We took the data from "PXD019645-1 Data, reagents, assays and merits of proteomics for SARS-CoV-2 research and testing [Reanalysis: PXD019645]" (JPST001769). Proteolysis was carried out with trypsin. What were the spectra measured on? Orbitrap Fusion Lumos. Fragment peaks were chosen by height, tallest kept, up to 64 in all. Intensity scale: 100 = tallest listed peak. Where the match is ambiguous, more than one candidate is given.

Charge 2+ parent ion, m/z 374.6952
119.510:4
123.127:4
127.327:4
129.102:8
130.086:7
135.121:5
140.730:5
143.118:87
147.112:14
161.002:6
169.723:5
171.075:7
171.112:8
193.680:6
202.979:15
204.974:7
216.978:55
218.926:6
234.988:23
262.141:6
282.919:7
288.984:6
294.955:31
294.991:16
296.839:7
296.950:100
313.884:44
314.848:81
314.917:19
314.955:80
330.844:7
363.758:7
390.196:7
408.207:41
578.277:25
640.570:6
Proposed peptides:
1. VATSQDK | probable, 90%
Molecular formula: C30H53N9O13; Monoisotopic mass: 747.3763 Da; Precursor mass error: -0.6 ppm; Bonds covered: 4 of 6; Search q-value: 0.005; Observed mass: 747.376 Da; Order not shown by the fragments: V1-A2, T3-S4
Identified fragments:
129.102	y1-H2O
130.086	y1-NH3
143.118	a2
147.112	y1
171.112	b2
262.141	y2
390.196	y3
578.277	y5